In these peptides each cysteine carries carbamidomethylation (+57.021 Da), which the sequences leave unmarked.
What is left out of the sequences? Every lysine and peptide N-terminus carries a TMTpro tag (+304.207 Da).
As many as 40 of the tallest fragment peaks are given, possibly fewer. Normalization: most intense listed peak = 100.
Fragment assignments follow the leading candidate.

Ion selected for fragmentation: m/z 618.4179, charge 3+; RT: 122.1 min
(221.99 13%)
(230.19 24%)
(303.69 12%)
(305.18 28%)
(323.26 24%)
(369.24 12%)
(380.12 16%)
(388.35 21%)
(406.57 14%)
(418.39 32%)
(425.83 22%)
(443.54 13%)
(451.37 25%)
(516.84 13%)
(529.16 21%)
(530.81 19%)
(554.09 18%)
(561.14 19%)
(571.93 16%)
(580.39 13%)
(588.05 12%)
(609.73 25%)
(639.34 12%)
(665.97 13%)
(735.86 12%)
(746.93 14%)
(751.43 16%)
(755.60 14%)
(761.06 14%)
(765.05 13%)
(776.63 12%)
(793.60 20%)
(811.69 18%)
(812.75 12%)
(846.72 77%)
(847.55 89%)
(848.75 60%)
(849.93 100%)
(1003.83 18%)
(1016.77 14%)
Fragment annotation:
m/z 451.37: y1+
m/z 793.60: y5+
m/z 1003.83: y7+
m/z 418.39: b1+
m/z 425.83: b2++
m/z 530.81: b4++
m/z 388.35: y5-H2O++
Interpretation: LKPILASAK (high)
Monoisotopic mass: 1852.2331 Da; Protein: Lysyl oxidase homolog 4 (LOXL4, Q96JB6); Location: 161-169; Taxon: Homo sapiens; Order not shown by the fragments: P3-I4, L5-A8

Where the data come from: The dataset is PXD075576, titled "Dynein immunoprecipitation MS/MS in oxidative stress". Taxonomy: Homo sapiens. Proteins were digested with trypsin. Instrument = Orbitrap Eclipse; fragmentation = HCD. Fragment masses are of low resolution, good to about 0.5 m/z.